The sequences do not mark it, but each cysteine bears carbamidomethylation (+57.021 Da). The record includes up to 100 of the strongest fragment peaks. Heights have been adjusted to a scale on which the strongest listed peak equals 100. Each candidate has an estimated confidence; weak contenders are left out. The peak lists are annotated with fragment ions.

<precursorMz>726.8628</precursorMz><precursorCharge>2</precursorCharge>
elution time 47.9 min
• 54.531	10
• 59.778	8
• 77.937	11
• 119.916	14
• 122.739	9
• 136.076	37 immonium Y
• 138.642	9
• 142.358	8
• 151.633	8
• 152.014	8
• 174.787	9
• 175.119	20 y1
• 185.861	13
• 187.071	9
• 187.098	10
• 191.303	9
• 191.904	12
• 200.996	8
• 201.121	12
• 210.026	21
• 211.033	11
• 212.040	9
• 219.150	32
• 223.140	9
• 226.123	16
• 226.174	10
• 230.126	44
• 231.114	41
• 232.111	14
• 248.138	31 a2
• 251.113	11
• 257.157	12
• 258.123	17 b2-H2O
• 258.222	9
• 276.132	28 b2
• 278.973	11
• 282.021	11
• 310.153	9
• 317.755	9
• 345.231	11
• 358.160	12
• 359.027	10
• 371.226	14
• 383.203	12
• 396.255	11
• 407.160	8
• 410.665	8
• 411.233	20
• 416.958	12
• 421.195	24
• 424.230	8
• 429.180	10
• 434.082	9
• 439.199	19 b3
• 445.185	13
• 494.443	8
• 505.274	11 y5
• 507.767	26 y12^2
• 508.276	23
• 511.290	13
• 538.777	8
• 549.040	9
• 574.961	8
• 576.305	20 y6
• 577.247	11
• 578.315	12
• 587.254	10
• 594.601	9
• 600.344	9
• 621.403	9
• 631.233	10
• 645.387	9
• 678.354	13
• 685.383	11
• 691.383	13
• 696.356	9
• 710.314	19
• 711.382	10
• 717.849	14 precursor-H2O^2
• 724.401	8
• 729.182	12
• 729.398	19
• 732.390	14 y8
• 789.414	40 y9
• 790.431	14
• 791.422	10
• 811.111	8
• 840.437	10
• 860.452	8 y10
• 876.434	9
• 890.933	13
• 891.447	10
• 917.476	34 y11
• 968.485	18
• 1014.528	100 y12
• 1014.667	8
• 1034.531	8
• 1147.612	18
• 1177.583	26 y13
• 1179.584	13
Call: QFYPGAGGVAGVSSR (prob. 99%)
Formula: C64H97N19O20; Calculated monoisotopic mass: 1451.7157 Da; Bond coverage: 9 of 14; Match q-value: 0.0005; From protein: Uncharacterized protein (CHLRE_06g270600v5, A0A2K3DNA3); Measured neutral mass: 1451.711 Da

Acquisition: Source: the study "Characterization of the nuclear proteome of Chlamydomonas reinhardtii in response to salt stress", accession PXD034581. organism=Chlamydomonas reinhardtii. Sample details: strain: CC-503 cw92 mt+; material: cells; extract: nuclear proteins; medium: TAP medium; time: 24 h. The proteins had been digested by trypsin. Acquisition instrument: maXis.